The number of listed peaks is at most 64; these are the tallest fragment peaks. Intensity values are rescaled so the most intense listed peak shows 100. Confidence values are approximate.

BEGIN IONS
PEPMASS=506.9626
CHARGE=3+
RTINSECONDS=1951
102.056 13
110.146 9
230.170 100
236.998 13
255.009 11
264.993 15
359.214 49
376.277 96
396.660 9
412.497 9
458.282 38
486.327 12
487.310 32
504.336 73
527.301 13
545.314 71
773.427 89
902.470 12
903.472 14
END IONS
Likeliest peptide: (tmt)-EVSLDEIQK(tmt)
How sure: 99%
Modified residues: a TMT 6/10/11-plex tag on the N-terminus and a TMT 6/10/11-plex tag on K9 | Error: -3.1 ppm | Explained intensity: 88% | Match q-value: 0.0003
Ion assignments: 376.277 y1 +K(tmt) | 504.336 y2 +Q | 359.214 b1 +(tmt)-E | 458.282 b2 +V | 545.314 b3 +S | 773.427 b5 +LD | 902.470 b6 +E | 486.327 y2-H2O | 487.310 y2-NH3 | 527.301 b3-H2O | 102.056 imm(E) | 230.170 intact tag

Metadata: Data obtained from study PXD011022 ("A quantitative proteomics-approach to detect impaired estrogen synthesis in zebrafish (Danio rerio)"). Sample from Danio rerio. Zebrafish were exposed for 21 days to the aromatase inhibitor fadrozole at 0, 0.1, 1 and 10 µg/L in a fish short-term reproduction assay to link aromatase inhibition with reproductive effects. Liver and gonad proteomes of each sex were quantified by TMT-6plex, with the dose groups and replicates pooled into one multiplexed run per tissue. Conditions of this sample: material: testis; time: 21 days exposure. The protease used was trypsin. Acquisition instrument: Q Exactive.